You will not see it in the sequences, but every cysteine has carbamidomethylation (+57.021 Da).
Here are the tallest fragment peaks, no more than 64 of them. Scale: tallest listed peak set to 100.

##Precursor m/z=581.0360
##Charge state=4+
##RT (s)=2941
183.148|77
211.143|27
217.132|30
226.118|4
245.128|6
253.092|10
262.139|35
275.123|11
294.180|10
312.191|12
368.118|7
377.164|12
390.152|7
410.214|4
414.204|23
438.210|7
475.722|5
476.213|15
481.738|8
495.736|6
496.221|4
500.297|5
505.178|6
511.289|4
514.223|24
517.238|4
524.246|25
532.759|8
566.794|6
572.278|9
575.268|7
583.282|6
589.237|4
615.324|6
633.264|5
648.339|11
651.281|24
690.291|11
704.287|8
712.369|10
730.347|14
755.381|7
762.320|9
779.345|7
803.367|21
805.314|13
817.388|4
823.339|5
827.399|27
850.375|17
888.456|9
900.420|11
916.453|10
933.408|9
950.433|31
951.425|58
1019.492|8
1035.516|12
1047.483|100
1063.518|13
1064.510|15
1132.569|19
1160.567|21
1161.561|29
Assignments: int(IP-CO) = 183.148, int(IP) = 211.143, a2 = 217.132, b2 = 245.128, int(HD) = 253.092, y2 = 262.139, int(HH) = 275.123, int(PIT-H2O) = 294.180, int(PIT) = 312.191, int(HDD) = 368.118, y3 = 377.164, int(HHD) = 390.152, b7++ = 414.204, int(TAQH) = 438.210, y8++ = 476.213, b8++ = 495.736, b4 = 500.297, int(HHDD) = 505.178, int(PITAQ) = 511.289, y4 = 514.223, b9++ = 524.246, y9++ = 532.759, b10-NH3++ = 572.278, y5-H2O = 633.264, int(PITAQH) = 648.339, y5 = 651.281, b6 = 712.369, y6-NH3 = 762.320, y6 = 779.345, b7 = 827.399, y7 = 850.375, y8-H2O = 933.408, y8 = 951.425, a9 = 1019.492, b9 = 1047.483, y9 = 1064.510, a10 = 1132.569, b10 = 1160.567, y10 = 1161.561
Proposed sequence: PFVRPDDYGIPITAQHHDDK (confident)
Monoisotopic mass: 2320.1236 Da
Explained intensity: 77%
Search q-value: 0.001
Protein: Putative Nitrite oxidoreductase, alpha subunit (NITMOv2_4538, A0A0K2GJY5)
Residues: 862-881

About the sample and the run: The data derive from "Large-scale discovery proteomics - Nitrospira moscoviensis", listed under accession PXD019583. Material from Nitrospira moscoviensis was analysed. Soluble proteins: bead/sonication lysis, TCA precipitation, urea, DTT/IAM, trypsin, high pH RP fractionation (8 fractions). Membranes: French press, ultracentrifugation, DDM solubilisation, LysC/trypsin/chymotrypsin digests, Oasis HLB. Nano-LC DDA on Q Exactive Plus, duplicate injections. Experimental condition: run type: fraction series; strain: M-1; genome: NZ_CP011801.1; material: cells; medium: NOB mineral salts medium with nitrite; setting: membrane bioreactor, steady state; extract: soluble protein fraction, high pH reversed-phase fractionated; fraction: high pH fraction 6. Digestion: trypsin.